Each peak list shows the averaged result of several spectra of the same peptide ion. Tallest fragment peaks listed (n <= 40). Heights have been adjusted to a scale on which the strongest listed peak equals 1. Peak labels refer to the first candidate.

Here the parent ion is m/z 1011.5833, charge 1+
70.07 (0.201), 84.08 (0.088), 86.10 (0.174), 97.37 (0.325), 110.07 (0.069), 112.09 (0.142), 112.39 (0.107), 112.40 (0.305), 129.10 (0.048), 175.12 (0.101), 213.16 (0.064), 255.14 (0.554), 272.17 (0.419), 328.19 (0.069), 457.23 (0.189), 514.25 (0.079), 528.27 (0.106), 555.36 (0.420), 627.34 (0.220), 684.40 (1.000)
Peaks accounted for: Imm-P at 70.07, Imm-L/I at 86.10, Imm-R-NH3 at 112.09, y1 at 175.12, b2 at 213.16, y2 at 272.17, b3 at 328.19, b4 at 457.23, y5 at 555.36, b6 at 627.34, y6 at 684.40
Plausible peptides:
#1 IVDEIGLPR	high
Chemical formula: C45H78N12O14; Calculated monoisotopic mass: 1010.5760 Da; Share of listed intensity explained: 64%; Residues the ladder does not order: I1-V2, I5-G6

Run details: The analysed material came from Escherichia coli. Peptide fragmentation: HCD.